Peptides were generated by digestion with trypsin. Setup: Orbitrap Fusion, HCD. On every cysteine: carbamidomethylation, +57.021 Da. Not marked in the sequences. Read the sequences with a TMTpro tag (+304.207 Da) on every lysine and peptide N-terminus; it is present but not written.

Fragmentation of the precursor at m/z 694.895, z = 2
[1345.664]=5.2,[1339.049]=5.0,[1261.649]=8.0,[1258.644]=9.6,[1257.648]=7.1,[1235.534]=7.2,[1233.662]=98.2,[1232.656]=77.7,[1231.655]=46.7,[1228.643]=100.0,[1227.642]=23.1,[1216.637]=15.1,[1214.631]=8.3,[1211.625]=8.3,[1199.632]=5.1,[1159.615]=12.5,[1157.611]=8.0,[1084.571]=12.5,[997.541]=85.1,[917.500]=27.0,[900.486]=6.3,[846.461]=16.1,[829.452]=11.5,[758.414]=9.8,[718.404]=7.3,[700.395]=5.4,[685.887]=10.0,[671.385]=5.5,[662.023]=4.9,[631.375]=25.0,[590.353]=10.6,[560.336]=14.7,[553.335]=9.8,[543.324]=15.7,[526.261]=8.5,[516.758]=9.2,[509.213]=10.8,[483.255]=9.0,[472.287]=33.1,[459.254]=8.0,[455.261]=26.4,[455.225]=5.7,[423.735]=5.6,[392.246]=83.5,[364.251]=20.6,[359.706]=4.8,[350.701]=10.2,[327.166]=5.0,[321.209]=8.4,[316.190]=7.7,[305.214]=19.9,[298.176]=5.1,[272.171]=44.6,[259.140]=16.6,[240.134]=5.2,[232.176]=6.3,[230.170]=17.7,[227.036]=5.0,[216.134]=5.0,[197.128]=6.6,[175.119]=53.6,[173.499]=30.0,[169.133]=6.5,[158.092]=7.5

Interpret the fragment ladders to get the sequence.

For precursor m/z 694.895 and charge 2+: neutral mass 1387.775 Da.

y ions in order from the C-terminus, measured from water plus a proton (19.018):
y1 175.119: +156.101 = R
y? 472.287: +297.168 = residues not identified by this step
y? 543.324: +71.037 = A
y? 671.385: +128.061 = Q
y? 758.414: +87.029 = S
y? 829.452: +71.038 = A
y? 900.486: +71.034 = A
y? 997.541: +97.055 = P
Spacing between the final y ion and MH+: 391.24 = S with the terminal +304.21

b ladder, starting at 1.007 for a proton, read from the N-terminus:
b1 392.246: +391.239 = S with the terminal +304.21
b3 560.336: +168.090 = perhaps A + P (order unknown)
b4 631.375: +71.039 = A
b5 718.404: +87.029 = S
b6 846.461: +128.057 = Q
b7 917.500: +71.039 = A

So far the sequence reads SPAASQA[gap 297.168]R, with masses in place of the unread parts.

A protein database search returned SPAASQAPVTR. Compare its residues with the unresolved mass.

297.168 = PVT (calculated 297.169)
Calculated mass 1387.774 Da; observed 1387.775 Da.

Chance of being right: 0.99
What each peak is:
y_1-NH3 158.092
internal-PV-CO 169.133
y_1 175.119
internal-PV 197.128
internal-PAA 240.134
y_2-NH3 259.140
internal-PVT 298.176
intact tag 305.214
internal-PAAS 327.166
a_1 364.251
b_1 392.246
internal-PAASQ 455.225
y_4-NH3 455.261
y_4 472.287
internal-PAASQA 526.261
y_5 543.324
b_3 560.336
b_4 631.375
y_6 671.385
p-H2O^2 685.887
b_5-H2O 700.395
b_5 718.404
y_7 758.414
y_8 829.452
b_6 846.461
y_9 900.486
b_7 917.500
y_10 997.541